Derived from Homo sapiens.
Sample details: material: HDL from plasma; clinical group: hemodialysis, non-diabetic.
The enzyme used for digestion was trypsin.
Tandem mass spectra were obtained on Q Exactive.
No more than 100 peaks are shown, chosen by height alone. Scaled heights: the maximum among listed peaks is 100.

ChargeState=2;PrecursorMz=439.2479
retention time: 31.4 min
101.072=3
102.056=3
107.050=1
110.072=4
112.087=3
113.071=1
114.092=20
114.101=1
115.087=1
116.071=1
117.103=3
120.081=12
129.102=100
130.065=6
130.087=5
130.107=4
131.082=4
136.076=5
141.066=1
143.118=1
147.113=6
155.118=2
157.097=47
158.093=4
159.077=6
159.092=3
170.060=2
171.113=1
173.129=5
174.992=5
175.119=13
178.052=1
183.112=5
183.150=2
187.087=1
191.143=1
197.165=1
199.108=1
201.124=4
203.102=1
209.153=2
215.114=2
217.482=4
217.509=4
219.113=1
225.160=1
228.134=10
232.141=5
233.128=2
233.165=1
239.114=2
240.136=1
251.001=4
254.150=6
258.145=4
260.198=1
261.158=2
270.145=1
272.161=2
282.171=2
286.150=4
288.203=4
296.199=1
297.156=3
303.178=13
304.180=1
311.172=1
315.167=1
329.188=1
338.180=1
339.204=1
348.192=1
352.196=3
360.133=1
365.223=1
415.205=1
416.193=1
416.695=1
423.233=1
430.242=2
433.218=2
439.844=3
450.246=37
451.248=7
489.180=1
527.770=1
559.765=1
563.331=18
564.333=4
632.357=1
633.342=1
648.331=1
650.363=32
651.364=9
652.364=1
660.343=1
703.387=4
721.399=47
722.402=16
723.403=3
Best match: GVASLFAGR (confidence 0.99)
Modified residues: none; Molecular formula: C39H64N12O11; Theoretical neutral mass: 876.4818 Da; Precursor mass error: -0.6 ppm; Neutral mass: 876.481 Da
Explained peaks: [(112.087, "immonium R-NH3"), (120.081, "immonium F"), (129.102, "a2"), (130.107, "a2 iso1"), (131.082, "int AS-CO"), (141.066, "int AS-H2O"), (143.118, "int VA-CO"), (157.097, "b2"), (158.093, "y1-NH3"), (159.077, "int AS"), (171.113, "int VA"), (173.129, "int SL-CO"), (175.119, "y1"), (183.112, "int SL-H2O"), (201.124, "int SL"), (215.114, "y2-NH3"), (219.113, "int FA"), (228.134, "b3"), (232.141, "y2"), (233.165, "int LF-CO"), (240.136, "int VAS-H2O"), (254.150, "int ASL-H2O"), (258.145, "int VAS"), (261.158, "int LF"), (272.161, "int ASL"), (282.171, "y5(2+)"), (286.150, "y3-NH3"), (297.156, "b4-H2O"), (303.178, "y3"), (304.180, "y3 iso1"), (315.167, "b4"), (348.192, "int SLF"), (352.196, "y7-H2O(2+)"), (430.242, "precursor-H2O(2+)"), (433.218, "y4-NH3"), (450.246, "y4"), (451.248, "y4 iso1"), (563.331, "y5"), (564.333, "y5 iso1"), (632.357, "y6-H2O"), (633.342, "y6-NH3"), (650.363, "y6"), (651.364, "y6 iso1"), (652.364, "y6 iso2"), (721.399, "y7"), (722.402, "y7 iso1"), (723.403, "y7 iso2")]